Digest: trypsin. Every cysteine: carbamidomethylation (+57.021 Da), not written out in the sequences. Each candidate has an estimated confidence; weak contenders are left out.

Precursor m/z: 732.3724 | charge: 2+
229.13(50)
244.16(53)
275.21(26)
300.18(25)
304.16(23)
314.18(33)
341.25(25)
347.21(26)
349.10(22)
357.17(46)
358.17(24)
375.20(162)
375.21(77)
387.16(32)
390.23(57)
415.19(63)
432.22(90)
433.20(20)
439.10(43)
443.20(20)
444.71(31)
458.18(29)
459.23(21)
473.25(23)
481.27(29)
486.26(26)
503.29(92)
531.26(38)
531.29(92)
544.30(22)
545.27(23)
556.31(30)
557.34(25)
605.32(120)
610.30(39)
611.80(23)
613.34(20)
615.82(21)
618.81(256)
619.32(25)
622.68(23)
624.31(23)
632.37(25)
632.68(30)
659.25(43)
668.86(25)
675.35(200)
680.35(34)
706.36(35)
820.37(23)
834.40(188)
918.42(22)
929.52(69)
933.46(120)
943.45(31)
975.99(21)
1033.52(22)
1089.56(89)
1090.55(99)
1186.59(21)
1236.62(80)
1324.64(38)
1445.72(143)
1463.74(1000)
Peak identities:
275.21,y2+ +KK
390.23,y3+ +D
605.32,y5+ +TN
834.40,y7+ +ND
933.46,y8+ +V
1089.56,y10+ +GV
545.27,y10++
1236.62,y11+ +F
618.81,y11++
675.35,y12++ +L
375.20,b3+ +NLF
432.22,b4+ +G
531.29,b5+ +V
486.26,y4-H2O+
610.30,y11-NH3++
358.17,b3-NH3+
415.19,b4-NH3+
613.34,b6-NH3+
943.45,b9-NH3+
347.21,a3+
503.29,a5+
1463.74,prec+
Potential peptides:
#1 NLFGVVNDTNDKK [99%]
PTMs: none
Molecular formula: C63H102N18O22
Precursor error: -7.8 ppm
Explained intensity: 66%
Neutral mass: 1462.730 Da